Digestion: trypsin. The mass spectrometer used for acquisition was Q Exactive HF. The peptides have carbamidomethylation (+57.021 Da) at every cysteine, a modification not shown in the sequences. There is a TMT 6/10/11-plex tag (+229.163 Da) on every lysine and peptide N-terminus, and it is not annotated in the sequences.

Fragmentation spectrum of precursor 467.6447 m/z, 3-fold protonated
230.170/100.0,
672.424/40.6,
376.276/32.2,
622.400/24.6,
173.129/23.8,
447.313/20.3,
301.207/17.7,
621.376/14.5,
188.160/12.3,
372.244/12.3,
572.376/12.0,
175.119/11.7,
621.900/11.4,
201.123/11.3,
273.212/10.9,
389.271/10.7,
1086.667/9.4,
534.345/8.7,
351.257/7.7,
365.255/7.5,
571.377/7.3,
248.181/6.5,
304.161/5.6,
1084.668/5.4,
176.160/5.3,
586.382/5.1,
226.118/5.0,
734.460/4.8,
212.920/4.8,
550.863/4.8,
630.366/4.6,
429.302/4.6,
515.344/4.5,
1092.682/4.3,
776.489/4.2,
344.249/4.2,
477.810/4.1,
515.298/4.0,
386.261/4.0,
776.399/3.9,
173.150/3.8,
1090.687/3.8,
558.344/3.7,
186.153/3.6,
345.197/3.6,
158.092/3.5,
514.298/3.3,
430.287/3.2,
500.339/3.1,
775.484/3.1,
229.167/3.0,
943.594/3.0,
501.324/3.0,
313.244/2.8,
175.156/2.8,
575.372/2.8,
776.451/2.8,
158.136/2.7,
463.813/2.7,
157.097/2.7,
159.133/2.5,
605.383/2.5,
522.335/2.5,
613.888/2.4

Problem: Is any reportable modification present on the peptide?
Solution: None.

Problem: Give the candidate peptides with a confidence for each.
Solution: AAKPQAK (confidence 99%)

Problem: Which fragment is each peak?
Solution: 230.170 intact tag; 273.212 a1; 301.207 b1; 344.249 a2; 365.255 b3(2+); 372.244 b2; 376.276 y1; 429.302 y2-18; 430.287 y2-17; 447.313 y2; 477.810 b5(2+); 515.344 y5(2+); 550.863 y6(2+); 558.344 y3-17; 575.372 y3; 672.424 y4